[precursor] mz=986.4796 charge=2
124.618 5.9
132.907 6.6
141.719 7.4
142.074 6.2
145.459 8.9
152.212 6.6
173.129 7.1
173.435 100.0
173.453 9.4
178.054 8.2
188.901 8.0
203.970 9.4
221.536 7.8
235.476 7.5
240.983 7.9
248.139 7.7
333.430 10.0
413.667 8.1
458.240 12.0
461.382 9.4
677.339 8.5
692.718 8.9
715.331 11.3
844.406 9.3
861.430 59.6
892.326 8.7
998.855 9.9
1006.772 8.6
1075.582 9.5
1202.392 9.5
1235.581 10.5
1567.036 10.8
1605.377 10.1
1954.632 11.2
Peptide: QFTVFNC[Carbamidomethyl]TLPSNTSIDK
Match probability: 90%
Modified residues: carbamidomethylation on C7
Error: +2.0 ppm
Bond coverage: 4 of 16
Source protein: Dynein axonemal heavy chain 8 (Dnah8, Q91XQ0)
Location: 2830-2846
Neutral mass: 1970.945 Da
Peak identities: 677.339 y6+; 861.430 y8+; 1075.582 y10+; 1235.581 y11+; 844.406 y8-NH3+; 458.240 b4-H2O+; 248.139 a2+

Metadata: The specimen is from Mus musculus. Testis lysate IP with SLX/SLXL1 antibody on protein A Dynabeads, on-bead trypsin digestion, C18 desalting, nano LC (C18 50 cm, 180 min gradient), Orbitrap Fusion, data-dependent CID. Cleavage enzyme: trypsin. Frag. method: HCD.